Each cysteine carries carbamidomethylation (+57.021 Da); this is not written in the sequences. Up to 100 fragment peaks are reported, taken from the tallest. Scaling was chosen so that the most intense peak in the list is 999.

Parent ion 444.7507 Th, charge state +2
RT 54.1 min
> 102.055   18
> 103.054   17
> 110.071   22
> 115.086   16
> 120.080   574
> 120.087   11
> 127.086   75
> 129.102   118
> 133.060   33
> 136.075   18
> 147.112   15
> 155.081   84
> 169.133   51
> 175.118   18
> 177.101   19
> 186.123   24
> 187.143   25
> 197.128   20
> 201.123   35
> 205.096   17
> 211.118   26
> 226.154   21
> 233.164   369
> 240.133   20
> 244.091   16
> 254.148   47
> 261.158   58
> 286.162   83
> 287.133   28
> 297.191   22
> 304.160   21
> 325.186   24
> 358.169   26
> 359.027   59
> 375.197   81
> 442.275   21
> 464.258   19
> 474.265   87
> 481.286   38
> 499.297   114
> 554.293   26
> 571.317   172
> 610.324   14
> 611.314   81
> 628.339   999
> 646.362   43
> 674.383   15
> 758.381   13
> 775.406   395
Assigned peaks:
304.160 → y2
375.197 → y3
474.265 → y4
571.317 → y5
286.162 → y5(2+)
628.339 → y6
775.406 → y7
261.158 → b2
287.133 → y2-NH3
358.169 → y3-NH3
554.293 → y5-NH3
610.324 → y6-H2O
611.314 → y6-NH3
758.381 → y7-NH3
233.164 → a2
127.086 → int GP-CO
155.081 → int GP
169.133 → int PV-CO
177.101 → int FG-CO
197.128 → int PV
205.096 → int FG
254.148 → int GPV
325.186 → int GPVA
102.055 → Imm-E
120.080 → Imm-F
Shortlist:
1. IFGPVARE - 99%
PTMs: none | Calculated monoisotopic mass: 887.4865 Da | Mass error: +0.4 ppm | Intensity explained: 82% | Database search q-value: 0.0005 | Taxon: Bacillus subtilis | Peptide ends: one end was not made by the enzyme

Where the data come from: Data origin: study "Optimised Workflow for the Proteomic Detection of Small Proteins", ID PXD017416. Sample organism: Bacillus subtilis subsp. subtilis str. 168. The sample: strain: 168 trp+; material: cells (intracellular proteins); extract: Lys-C digest; method: Q Exactive, HCD. Fragmentation was done with HCD.